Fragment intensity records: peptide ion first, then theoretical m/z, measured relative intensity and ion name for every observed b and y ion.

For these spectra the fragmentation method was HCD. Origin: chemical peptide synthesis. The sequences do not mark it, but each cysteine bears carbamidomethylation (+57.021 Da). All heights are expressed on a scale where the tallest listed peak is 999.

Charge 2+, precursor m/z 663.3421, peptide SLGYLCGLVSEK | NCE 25
147.113 <90> y1
201.123 <509> b2
258.145 <330> b3
276.155 <60> y2
363.187 <360> y3
396.700 <10> y7^2
421.208 <220> b4
453.242 <70> y8^2
462.256 <130> y4
534.292 <100> b5
534.773 <70> y9^2
563.284 <130> y10^2
575.340 <30> y5
619.826 <50> y11^2
632.361 <340> y6
694.323 <30> b6
751.344 <10> b7
792.392 <779> y7
864.428 <40> b8
905.476 <789> y8
963.497 <60> b9
1050.529 <10> b10
1068.539 <180> y9
1125.561 <999> y10

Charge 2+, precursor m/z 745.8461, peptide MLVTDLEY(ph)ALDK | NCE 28
147.113 <70> y1
245.132 <899> b2
344.200 <200> b3
445.248 <50> b4
446.261 <50> y4
574.250 <40> y9^2
623.784 <50> y10^2
689.291 <150> y5
818.333 <240> y6
931.417 <320> y7
1046.444 <390> y8
1147.492 <999> y9
1246.560 <519> y10

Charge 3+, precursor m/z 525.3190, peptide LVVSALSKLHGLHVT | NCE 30
110.071 <40> imm(H)
120.066 <50> y1
213.160 <729> b2
219.134 <50> y2
312.228 <50> b3
356.193 <110> y3
399.260 <10> b4
452.772 <10> y8^2
469.277 <20> y4
470.297 <10> b5
496.288 <80> y9^2
526.298 <170> y5
552.830 <110> y10^2
553.340 <80> b11^2
588.348 <170> y11^2
631.864 <609> y12^2
663.357 <110> y6
678.411 <60> b13^2
681.399 <999> y13^2
730.933 <120> y14^2
776.441 <50> y7
904.536 <30> y8
991.568 <70> y9
1104.652 <10> y10
1105.673 <20> b11
1175.690 <10> y11

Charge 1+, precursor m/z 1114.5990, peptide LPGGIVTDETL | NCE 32
211.144 <80> b2
233.150 <30> y2
325.187 <999> b4
438.271 <460> b5
537.340 <380> b6
578.267 <50> y5
638.387 <80> b7
753.414 <190> b8
882.457 <150> b9
983.504 <110> b10
1001.515 <290> y10